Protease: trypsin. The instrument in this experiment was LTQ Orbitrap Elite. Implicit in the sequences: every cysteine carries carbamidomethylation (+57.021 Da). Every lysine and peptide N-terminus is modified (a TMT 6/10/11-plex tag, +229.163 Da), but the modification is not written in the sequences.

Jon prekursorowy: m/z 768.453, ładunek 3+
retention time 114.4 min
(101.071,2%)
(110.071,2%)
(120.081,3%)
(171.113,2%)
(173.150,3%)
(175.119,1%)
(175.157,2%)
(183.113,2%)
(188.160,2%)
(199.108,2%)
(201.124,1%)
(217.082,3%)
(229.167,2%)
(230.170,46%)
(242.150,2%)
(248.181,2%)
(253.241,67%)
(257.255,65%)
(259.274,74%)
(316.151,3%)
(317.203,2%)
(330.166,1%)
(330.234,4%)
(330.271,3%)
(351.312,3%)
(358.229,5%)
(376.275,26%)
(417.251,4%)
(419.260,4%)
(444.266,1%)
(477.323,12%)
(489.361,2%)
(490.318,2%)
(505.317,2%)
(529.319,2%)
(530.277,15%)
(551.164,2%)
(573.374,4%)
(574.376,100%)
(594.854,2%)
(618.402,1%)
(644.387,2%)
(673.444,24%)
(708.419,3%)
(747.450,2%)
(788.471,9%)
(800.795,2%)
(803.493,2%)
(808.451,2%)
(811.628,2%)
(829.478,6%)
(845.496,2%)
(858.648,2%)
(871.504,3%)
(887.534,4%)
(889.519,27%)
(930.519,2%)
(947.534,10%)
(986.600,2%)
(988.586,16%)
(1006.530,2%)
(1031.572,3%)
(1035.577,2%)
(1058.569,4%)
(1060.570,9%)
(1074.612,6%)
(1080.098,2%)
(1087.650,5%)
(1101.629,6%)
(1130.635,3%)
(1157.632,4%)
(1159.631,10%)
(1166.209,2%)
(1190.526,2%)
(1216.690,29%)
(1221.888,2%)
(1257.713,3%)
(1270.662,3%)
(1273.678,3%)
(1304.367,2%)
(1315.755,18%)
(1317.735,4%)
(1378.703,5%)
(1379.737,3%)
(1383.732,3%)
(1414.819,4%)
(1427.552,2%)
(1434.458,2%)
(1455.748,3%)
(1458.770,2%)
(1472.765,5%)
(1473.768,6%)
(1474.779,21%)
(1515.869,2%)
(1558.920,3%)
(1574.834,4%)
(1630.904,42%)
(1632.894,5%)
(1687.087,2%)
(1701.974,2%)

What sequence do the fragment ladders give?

A precursor at m/z 768.453 with charge 3+ means a neutral mass of 2302.337 Da.

y-ion ladder, read starting at the C-terminus, from H2O plus a proton (19.018):
y1 376.275: +357.257 = K(+229.16)
y2 477.323: +101.048 = T
y3 574.376: +97.053 = P
y4 673.444: +99.068 = V
y5 788.471: +115.027 = D
y6 889.519: +101.048 = T
y7 988.586: +99.067 = V
y(n) 1317.735: +329.149 = a stretch that the mass alone does not identify
From the end of the y ladder to the whole peptide (MH+): 985.61 = a stretch that the mass alone does not identify

Series: b; read from: N-terminus; start: a proton (1.007):
b1 358.229: +357.222 = Q with the terminal +229.16
b3 530.277: +172.048 = possibly D + G (order not shown)
b4 887.534: +357.257 = K(+229.16)
b5 986.600: +99.066 = V
b6 1087.650: +101.050 = T
b7 1216.690: +129.040 = E
b8 1315.755: +99.065 = V
b9 1414.819: +99.064 = V
b10 1515.869: +101.050 = T
b11 1630.904: +115.035 = D

That gives Q{172.048}KVTEVVTDVPTK; these steps do not settle the rest.

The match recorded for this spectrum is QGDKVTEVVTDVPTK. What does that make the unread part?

- GD: calculated 172.048, observed 172.048
Peptide mass: 2302.335 Da (calculated).

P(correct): 0.99
Fragment matches: y1 (376.275); y2 (477.323); y3 (574.376); y4 (673.444); y5 (788.471); y6 (889.519); y7 (988.586); y10 (1317.735); b1 (358.229); b3 (530.277); b4 (887.534); b4^2 (444.266); b5 (986.600); b6 (1087.650); b7 (1216.690); b8 (1315.755); b9 (1414.819); b10 (1515.869); b11 (1630.904); y6-H2O (871.504); a1 (330.234); internal-PT-CO (171.113); internal-VT-H2O (183.113); internal-PT (199.108); internal-VT (201.124); internal-TD (217.082); internal-VTD (316.151); internal-VTE (330.166); Imm-Q (101.071); intact tag (230.170)